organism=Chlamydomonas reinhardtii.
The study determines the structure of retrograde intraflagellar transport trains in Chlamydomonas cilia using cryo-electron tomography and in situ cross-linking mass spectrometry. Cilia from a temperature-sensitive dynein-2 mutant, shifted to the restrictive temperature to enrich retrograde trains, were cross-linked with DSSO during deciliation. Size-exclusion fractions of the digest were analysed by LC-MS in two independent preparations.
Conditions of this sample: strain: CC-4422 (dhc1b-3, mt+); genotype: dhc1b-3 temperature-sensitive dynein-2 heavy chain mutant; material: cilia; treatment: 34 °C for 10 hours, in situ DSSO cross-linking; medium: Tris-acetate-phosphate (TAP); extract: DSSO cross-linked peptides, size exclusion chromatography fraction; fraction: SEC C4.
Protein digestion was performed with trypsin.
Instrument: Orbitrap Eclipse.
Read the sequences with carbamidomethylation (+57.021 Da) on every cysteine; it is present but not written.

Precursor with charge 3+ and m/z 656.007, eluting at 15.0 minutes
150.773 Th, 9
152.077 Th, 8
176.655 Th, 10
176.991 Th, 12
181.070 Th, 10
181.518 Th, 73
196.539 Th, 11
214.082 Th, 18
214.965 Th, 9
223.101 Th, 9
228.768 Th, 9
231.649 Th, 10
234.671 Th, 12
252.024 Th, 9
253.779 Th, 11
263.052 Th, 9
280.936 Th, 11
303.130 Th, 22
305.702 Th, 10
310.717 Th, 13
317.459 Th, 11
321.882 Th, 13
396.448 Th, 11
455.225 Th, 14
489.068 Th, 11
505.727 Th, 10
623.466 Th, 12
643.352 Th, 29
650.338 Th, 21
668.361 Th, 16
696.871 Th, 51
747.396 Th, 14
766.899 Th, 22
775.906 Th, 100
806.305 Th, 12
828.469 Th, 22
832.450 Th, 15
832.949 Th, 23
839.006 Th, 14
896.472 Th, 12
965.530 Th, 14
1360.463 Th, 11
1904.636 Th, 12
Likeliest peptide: SSGALGTGPSSVHGKPVAGGSR (confidence 90%)
Chemical formula: C81H136N28O29; Calculated monoisotopic mass: 1965.0028 Da; Share of listed intensity explained: 52%; Backbone bonds with an ion: 9 of 21; Taxon: Chlamydomonas reinhardtii; Measured neutral mass: 1964.999 Da; Order not fixed by the main ion series: G3-A4, P9-V12, G14-K15, P16-R22
Ions assigned:
ion	m/z
b3-H2O	214.082
b4	303.130
b6-H2O	455.225
y7	643.352
precursor-NH3 3+	650.338
y14 2+	668.361
y15 2+	696.871
y16 2+	747.396
y17-H2O 2+	766.899
y17 2+	775.906
y9	828.469
y18 2+	832.450
y18 2+ 13C	832.949
y20 2+	896.472
y10	965.530